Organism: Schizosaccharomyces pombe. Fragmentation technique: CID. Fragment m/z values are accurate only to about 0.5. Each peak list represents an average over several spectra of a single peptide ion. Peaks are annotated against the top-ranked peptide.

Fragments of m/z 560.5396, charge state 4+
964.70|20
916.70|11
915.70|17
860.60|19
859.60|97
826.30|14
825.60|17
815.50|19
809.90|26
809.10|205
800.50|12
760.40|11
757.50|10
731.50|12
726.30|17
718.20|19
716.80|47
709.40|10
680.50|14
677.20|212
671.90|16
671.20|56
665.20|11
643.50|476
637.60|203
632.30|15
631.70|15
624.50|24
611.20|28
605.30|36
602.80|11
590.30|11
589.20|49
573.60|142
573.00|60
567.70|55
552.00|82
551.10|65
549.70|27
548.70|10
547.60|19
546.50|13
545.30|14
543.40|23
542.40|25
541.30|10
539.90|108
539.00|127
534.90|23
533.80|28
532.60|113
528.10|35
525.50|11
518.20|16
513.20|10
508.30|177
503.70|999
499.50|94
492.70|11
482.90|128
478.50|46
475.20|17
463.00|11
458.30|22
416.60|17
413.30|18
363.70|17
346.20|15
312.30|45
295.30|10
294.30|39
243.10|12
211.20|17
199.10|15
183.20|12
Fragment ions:
589.20 → y_5
624.50 → y_10^2+
716.80 → y_12^2+ +NA
478.50 → y_12^3+
809.10 → y_14^2+ +PS
859.60 → y_15^2+ +T
573.60 → y_15^3+
611.20 → y_16^3+ +L
964.70 → y_17^2+ +P
643.50 → y_17^3+
677.20 → y_18^3+ +T
312.30 → b_3 +LPT
458.30 → y_4-17
294.30 → b_3-18
590.30 → y_5 iso1
Best candidate: LPTPLTPSNAHWVVHNEGNR 0.99
Formula: C99H151N31O29 | Calculated mass: 2238.1294 Da | Intensity explained: 33% | Bonds covered: 8 of 19 | Protein's organism: Schizosaccharomyces pombe | Order not fixed by the main ion series: L1-P2, P7-S8, N9-A10, H11-H15, N16-R20